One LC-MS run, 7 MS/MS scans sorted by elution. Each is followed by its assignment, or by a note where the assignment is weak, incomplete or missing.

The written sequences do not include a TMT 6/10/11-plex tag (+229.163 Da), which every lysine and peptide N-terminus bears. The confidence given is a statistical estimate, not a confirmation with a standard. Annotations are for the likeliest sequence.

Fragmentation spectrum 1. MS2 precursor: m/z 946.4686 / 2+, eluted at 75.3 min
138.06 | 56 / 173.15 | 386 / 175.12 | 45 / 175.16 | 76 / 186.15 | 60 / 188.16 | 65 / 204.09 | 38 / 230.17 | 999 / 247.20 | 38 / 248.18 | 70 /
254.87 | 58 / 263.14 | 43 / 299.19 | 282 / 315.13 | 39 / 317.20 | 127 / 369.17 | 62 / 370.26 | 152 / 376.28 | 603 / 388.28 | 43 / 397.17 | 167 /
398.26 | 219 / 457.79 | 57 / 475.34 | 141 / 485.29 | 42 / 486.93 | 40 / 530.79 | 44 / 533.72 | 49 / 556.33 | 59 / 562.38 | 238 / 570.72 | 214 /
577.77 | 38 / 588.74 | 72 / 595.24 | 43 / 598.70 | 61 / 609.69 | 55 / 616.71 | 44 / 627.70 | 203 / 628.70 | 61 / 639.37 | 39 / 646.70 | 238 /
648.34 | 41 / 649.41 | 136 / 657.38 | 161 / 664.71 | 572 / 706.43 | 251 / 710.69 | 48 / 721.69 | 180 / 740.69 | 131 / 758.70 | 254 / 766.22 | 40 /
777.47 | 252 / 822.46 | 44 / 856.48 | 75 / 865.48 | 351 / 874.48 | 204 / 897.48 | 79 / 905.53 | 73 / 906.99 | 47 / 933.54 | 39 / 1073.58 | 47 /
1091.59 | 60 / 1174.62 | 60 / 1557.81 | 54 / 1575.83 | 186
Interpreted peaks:
376.28,y1 +K
475.34,y2 +V
562.38,y3 +S
649.41,y4 +S
706.43,y5 +G
777.47,y6 +A
905.53,y7 +Q
1091.59,y9 +GE
397.17,b1 +S[Phospho]
1073.58,y9-H2O
1174.62,y10-CH4SO
398.26,b2-H3PO4
485.29,b3-H3PO4
556.33,b4-H3PO4
369.17,a1
897.48,prec-H3PO4 2+
315.13,internal GEQ
230.17,whole tag
Sequence: S[Phospho]VSAM[Oxidation]GEQAGSSVK [high, 90%] / SVS[Phospho]AM[Oxidation]GEQAGSSVK [very low, 10%]
Too few site-determining ions to place the modification firmly.
Modified residues: phosphorylation on S1 and oxidation on M5
Precursor error: +3.3 ppm
Stretches of unproven order: V2-M5, G6-E7

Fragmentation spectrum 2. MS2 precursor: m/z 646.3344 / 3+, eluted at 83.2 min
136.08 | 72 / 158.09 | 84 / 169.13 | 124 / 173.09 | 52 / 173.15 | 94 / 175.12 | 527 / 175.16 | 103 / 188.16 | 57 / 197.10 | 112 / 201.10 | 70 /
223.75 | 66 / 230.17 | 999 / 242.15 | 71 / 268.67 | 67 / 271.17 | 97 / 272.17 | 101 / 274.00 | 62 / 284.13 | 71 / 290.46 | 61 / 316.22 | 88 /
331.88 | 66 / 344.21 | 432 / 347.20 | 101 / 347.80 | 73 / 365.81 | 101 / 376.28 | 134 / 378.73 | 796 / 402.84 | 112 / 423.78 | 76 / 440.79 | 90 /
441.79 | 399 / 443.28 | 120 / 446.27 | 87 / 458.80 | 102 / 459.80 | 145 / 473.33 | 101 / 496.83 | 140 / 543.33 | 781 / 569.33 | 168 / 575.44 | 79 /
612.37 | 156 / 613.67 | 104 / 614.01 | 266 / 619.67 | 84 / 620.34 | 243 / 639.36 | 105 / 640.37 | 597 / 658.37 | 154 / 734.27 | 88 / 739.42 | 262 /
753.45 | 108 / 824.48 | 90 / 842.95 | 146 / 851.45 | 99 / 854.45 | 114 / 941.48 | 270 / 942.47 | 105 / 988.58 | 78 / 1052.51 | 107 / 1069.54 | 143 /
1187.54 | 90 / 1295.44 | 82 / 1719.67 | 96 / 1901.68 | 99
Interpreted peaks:
175.12,y1 +R
347.20,y3 +AT
446.27,y4 +V
543.33,y5 +P
272.17,y5 2+
378.73,y7 2+ +GR
344.21,b1 +N
443.28,b2 +V
158.09,y1-NH3
739.42,y7-NH3
854.45,y8-NH3
941.48,y9-NH3
1069.54,y10-NH3
569.33,b4-H3PO4
640.37,b5-H3PO4
753.45,b6-H3PO4
316.22,a1
613.67,prec-H3PO4 3+
173.09,internal AT
242.15,internal LQ
230.17,whole tag
Sequence: NVS[Phospho]GALQSDGRPVATR [very high, 99%]
Modified residues: phosphorylation on S3
Precursor error: +4.3 ppm
Stretches of unproven order: S3-D9, G10-R11, A14-T15

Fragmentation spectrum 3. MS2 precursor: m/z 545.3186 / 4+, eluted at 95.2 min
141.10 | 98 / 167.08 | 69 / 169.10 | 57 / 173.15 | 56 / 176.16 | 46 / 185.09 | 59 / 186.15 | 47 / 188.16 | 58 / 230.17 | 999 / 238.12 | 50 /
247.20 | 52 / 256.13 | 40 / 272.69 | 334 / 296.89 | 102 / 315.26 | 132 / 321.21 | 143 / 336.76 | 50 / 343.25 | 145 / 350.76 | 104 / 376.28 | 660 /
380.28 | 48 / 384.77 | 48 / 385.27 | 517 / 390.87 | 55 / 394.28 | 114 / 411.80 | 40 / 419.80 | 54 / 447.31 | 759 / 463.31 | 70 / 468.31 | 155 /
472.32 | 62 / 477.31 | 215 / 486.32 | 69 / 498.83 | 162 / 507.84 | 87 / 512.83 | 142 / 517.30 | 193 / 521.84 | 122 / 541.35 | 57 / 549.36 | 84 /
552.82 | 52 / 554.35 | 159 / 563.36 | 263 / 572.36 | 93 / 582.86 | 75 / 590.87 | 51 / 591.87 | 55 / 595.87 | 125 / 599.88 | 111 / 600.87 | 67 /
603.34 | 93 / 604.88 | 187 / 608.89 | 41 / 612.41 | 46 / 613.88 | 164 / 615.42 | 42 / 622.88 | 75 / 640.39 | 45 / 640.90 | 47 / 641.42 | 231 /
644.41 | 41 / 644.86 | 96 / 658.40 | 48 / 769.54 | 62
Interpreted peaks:
376.28,y1 +K
447.31,y2 +A
272.69,y3 2+ +P
641.42,y4 +P
321.21,y4 2+
343.25,b1 +I
350.76,b2 2+ +K
769.54,b3-H3PO4
385.27,b3-H3PO4 2+
477.31,b5-H3PO4 2+
517.30,b5-H2O 2+
512.83,b6-H3PO4 2+
552.82,b6-H2O 2+
563.36,b7-H3PO4 2+
603.34,b7-H2O 2+
613.88,b8-H3PO4 2+
315.26,a1
141.10,internal AP-CO
167.08,internal PS-H2O
169.10,internal AP
185.09,internal PS
238.12,internal PSA-H2O
256.13,internal PSA
230.17,whole tag
Sequence: IKS[Phospho]PSATTAAAPPAK [moderate, 80%] / IKSPS[Phospho]ATTAAAPPAK [very low, 10%] / IKSPSAT[Phospho]TAAAPPAK [very low, 5%]
Too few site-determining ions to place the modification firmly.

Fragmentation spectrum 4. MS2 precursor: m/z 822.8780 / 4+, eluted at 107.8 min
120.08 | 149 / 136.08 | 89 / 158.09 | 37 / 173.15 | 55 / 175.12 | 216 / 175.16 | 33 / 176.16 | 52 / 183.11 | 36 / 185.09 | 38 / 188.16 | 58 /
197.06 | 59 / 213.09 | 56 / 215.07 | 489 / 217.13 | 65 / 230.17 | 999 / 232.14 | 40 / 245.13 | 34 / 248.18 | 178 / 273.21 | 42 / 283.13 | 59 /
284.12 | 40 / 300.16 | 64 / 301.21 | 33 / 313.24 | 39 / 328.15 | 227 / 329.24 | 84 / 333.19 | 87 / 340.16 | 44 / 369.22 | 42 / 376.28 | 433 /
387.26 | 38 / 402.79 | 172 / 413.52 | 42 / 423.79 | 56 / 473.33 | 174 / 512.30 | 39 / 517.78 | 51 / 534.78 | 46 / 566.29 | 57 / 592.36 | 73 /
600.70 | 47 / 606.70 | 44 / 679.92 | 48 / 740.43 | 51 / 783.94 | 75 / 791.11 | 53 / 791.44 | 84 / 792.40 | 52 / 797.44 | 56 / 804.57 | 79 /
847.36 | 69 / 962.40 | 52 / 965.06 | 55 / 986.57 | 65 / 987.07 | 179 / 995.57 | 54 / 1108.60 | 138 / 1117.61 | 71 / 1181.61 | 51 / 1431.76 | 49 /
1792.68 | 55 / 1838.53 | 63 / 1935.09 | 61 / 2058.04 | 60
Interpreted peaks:
175.12,y1 +R
232.14,y2 +G
333.19,y3 +T
847.36,y11
962.40,y12 +D
329.24,b1 +V
158.09,y1-NH3
566.29,b8-H3PO4 2+
120.08,immonium F
136.08,immonium Y
230.17,whole tag
Sequence: VNDQYGRS[Phospho]PASLPDATPFTDGGGGGGGDTGR [very low, 35%] / VNDQY[Phospho]GRSPASLPDATPFTDGGGGGGGDTGR [very low, 15%] / VNDQYGRSPASLPDAT[Phospho]PFTDGGGGGGGDTGR [very low, 5%] / something else [low, 45%]
Too few site-determining ions to place the modification firmly.

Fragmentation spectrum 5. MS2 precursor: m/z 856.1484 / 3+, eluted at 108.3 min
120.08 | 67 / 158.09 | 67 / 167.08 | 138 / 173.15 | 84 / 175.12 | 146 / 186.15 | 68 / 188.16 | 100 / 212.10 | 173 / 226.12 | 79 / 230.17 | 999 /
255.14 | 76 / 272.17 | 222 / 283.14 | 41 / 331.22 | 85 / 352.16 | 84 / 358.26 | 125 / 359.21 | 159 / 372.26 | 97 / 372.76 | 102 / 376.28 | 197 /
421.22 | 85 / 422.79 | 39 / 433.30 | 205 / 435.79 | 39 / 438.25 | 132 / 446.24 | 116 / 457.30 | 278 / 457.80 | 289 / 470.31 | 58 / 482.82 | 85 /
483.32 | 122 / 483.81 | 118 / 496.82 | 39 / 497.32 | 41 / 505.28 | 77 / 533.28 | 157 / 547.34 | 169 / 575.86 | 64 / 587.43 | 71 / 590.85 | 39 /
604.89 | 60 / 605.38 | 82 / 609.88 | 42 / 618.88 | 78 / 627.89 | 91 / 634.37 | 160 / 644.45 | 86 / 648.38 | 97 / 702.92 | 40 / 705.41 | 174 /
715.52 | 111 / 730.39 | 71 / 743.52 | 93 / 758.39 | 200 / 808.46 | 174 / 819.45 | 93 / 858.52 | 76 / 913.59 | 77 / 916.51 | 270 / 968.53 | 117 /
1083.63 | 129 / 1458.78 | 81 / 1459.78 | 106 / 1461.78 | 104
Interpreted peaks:
376.28,y1 +K
433.30,y2 +G
547.34,y3 +N
634.37,y4 +S
705.41,y5 +A
819.45,y6 +N
916.51,y7 +P
587.43,b1 +K
644.45,b2 +G
743.52,b3 +V
372.26,b3 2+
422.79,b4 2+ +T
358.26,y1-H2O
913.59,b5-H3PO4
457.30,b5-H3PO4 2+
715.52,a3
283.14,internal PNA
230.17,whole tag
457.80,b5-H3PO4 2+ M+1
Sequence: KGVTS[Phospho]PVGSVSLPNASNGK [high, 90%] / KGVT[Phospho]SPVGSVSLPNASNGK [very low, 5%]
Too few site-determining ions to place the modification firmly.
Modified residues: phosphorylation on S5
Precursor error: +3.8 ppm
Taxon: Arabidopsis thaliana
Stretches of unproven order: S5-L12

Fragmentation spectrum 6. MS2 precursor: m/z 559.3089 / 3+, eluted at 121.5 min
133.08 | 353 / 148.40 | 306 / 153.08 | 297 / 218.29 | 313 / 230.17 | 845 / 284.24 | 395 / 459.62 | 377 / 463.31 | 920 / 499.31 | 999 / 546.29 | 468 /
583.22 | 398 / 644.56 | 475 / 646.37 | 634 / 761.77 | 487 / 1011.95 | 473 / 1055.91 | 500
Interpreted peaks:
463.31,y2 +SK
499.31,b3 +TPA
646.37,b4 +F
230.17,whole tag
Sequence: TPAFLS[Phospho]SSLSK [low, 50%] / TPAFLSS[Phospho]SLSK [very low, 25%] / TPAFLSSS[Phospho]LSK [very low, 15%]
Too few site-determining ions to place the modification firmly.

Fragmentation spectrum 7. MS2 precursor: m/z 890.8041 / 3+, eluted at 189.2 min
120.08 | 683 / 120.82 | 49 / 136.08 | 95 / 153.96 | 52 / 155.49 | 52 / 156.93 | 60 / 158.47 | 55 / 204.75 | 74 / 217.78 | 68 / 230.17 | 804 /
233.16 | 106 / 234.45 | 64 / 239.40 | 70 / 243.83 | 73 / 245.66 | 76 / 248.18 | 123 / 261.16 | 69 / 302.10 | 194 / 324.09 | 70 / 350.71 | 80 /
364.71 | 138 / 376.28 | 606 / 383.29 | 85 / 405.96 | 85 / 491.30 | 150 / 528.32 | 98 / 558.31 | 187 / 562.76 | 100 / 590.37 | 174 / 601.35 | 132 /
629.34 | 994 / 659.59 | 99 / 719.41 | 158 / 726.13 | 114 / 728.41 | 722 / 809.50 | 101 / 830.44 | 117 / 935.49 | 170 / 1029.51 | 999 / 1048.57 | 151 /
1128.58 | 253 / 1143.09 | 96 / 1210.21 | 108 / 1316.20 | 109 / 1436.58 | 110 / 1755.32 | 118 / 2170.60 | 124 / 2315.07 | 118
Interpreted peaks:
376.28,y1 +K
491.30,y2 +D
590.37,y3 +V
719.41,y4 +E
935.49,y6 +SE
1048.57,y7 +I
558.31,b3 +EAQ
629.34,b4 +A
728.41,b5 +V
1029.51,b8 +ADD
1128.58,b9 +V
830.44,y5-H2O
601.35,a4
233.16,internal LF-CO
261.16,internal LF
302.10,internal ADD
120.08,immonium F
230.17,whole tag
Sequence: EAQAVADDVFSLFISEEVDK [very high, 99%]
Modified residues: only the fixed ones
Precursor error: +2.4 ppm
Stretches of unproven order: E1-Q3, A6-D8, F10-F13, S15-E16

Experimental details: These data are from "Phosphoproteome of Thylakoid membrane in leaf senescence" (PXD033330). The sample originates from Arabidopsis thaliana. The study asks how the thylakoid kinase STN7 affects leaf senescence in Arabidopsis. Thylakoid membrane proteomes and phosphoproteomes from wild type and stn7 mutant leaves across senescence were compared using 6-plex TMT labelling, with all conditions mixed in each run. Experimental condition: material: leaf thylakoid membrane; extract: phosphopeptides (Fe3+-NTA IMAC enrichment); fraction: 03. The peptides result from digestion with trypsin. Tandem mass spectra were obtained on Q Exactive.